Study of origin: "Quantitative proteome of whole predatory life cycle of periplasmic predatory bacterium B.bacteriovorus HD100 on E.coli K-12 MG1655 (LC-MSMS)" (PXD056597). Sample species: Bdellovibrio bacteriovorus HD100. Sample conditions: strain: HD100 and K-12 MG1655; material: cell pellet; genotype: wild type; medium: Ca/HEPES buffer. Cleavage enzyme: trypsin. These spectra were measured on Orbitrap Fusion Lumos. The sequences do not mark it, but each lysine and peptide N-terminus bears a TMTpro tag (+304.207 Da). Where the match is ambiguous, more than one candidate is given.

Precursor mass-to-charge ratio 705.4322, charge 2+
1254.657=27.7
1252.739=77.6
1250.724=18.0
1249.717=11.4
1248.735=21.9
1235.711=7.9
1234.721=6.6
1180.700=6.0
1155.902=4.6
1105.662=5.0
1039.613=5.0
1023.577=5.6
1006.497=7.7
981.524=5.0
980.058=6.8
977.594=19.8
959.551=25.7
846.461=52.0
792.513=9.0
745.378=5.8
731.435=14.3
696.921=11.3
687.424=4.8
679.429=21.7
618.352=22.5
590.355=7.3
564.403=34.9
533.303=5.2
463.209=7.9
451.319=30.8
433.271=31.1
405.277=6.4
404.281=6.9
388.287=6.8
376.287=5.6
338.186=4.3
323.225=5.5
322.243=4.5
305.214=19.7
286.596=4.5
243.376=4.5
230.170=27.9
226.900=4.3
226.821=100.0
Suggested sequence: QGQIDLK
ID confidence: fairly high, 95%
Modifications: only the fixed ones
Chemical formula: C50[13C]14H110N12[15N]4O18
Explained intensity: 42%
Backbone bonds with an ion: 5 of 6
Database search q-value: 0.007
Measured neutral mass: 1408.850 Da
Residues the ladder does not order: G2-Q3
Fragment ions:
cleaved tag 305.214
a1 405.277
b1 433.271
y1 451.319
y2 564.403
a3 590.355
b3 618.352
y3 679.429
prec-NH3^2 696.921
b4 731.435
y4 792.513
b5 846.461
b6 959.551
y6 977.594